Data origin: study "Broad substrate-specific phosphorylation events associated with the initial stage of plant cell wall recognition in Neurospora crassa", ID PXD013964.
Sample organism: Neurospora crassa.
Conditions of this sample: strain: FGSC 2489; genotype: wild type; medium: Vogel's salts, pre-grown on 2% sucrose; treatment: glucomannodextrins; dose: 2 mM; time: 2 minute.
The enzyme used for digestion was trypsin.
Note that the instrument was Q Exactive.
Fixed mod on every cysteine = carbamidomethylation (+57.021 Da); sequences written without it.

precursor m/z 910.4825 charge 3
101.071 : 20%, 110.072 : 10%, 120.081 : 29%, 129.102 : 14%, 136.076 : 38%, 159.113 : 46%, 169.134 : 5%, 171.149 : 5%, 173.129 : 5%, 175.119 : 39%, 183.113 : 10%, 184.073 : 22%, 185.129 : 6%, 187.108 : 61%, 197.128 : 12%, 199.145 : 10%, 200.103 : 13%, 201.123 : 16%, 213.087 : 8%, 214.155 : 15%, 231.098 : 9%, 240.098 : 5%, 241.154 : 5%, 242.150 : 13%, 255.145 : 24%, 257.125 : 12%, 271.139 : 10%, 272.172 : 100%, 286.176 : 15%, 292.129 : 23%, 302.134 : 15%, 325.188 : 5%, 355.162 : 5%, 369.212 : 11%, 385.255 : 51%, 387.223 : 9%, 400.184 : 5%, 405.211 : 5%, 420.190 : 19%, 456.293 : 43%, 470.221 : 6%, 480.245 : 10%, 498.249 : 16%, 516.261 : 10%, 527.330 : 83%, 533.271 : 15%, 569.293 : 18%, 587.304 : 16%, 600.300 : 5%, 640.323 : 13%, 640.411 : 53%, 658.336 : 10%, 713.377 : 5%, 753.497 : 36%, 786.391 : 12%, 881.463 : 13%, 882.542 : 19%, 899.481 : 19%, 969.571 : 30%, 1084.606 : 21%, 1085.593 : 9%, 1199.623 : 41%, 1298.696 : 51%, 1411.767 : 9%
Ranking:
1) SVVTEAAQIYQQIVDDSELLAAIPR: firm, 99%
Modified residues: none | Elemental formula: C120H197N31O41 | Calculated mass: 2728.4283 Da | Mass error: -1.0 ppm | Matched intensity: 89% | Cleavages seen: 21 of 24 | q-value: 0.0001 | Source protein: N-acetyltransferase B complex non catalytic subunit (NCU02218, Q7S4H5) | Residues: 477-501 | Organism: Neurospora crassa | Order taken from the database: S1-V2, Y10-Q12
Assignments: 101.071 (imm(Q)), 136.076 (imm(Y)), 159.113 (a(2)), 171.149 (internal VV-CO), 173.129 (internal VT-CO), 175.119 (y(1)), 183.113 (internal VT-H2O), 185.129 (internal LA), 187.108 (b(2)), 199.145 (internal VV), 200.103 (internal AQ), 201.123 (internal VT), 213.087 (internal TE-H2O), 214.155 (internal QI-CO), 231.098 (internal TE), 242.150 (internal QI), 255.145 (y(2)-NH3), 257.125 (internal QQ), 271.139 (internal AAQ), 272.172 (y(2)), 286.176 (b(3)), 292.129 (internal YQ), 302.134 (internal TEA), 369.212 (b(4)-H2O), 385.255 (y(3)), 387.223 (b(4)), 400.184 (internal EAAQ), 405.211 (internal QIY), 420.190 (internal YQQ), 456.293 (y(4)), 498.249 (b(5)-H2O), 516.261 (b(5)), 527.330 (y(5)), 533.271 (internal QIYQ), 569.293 (b(6)-H2O), 587.304 (b(6)), 640.323 (b(7)-H2O), 640.411 (y(6)), 658.336 (b(7)), 753.497 (y(7)), 786.391 (b(8)), 881.463 (b(9)-H2O), 882.542 (y(8)), 899.481 (b(9)), 969.571 (y(9)), 1084.606 (y(10)), 1199.623 (y(11)), 1298.696 (y(12)), 1411.767 (y(13))